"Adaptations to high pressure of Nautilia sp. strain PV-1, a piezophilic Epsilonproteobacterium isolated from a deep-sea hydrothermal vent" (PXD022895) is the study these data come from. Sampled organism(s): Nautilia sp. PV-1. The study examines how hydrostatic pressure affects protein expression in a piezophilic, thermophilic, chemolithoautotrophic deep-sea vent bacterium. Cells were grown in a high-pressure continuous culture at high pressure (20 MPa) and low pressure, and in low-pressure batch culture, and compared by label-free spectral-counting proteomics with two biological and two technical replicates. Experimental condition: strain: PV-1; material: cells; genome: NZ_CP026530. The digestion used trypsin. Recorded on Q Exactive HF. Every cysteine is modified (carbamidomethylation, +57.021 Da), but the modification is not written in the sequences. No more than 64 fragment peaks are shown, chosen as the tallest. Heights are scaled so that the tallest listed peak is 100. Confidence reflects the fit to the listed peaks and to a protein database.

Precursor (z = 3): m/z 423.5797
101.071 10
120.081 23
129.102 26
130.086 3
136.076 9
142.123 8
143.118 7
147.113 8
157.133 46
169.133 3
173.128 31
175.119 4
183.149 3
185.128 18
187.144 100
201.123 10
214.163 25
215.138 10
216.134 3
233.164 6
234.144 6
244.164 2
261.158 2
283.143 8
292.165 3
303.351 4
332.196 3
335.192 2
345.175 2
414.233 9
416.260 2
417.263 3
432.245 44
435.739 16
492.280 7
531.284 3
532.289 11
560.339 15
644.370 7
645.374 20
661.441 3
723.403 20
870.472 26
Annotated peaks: y1 = 147.113, y2 = 234.144, y3 = 335.192, y4 = 432.245, y5 = 560.339, y6 = 723.403, y7 = 870.472, y7++ = 435.739, y8++ = 492.280, b2 = 215.138, y1-H2O = 129.102, y1-NH3 = 130.086, y2-H2O = 216.134, y4-H2O = 414.233, a2 = 187.144, internal IA-CO = 157.133, internal IA = 185.128, internal IF-CO = 233.164, internal IF = 261.158, internal YK = 292.165, internal AIF = 332.196, Imm-F = 120.081, Imm-Y = 136.076
Match: TIAIFYKPTSK (high)
PTMs: none
Elemental formula: C61H97N13O16
Matched intensity: 71%
Backbone bonds with an ion: 9 of 10
Observed mass: 1267.717 Da
Cleavage: one end was not made by the enzyme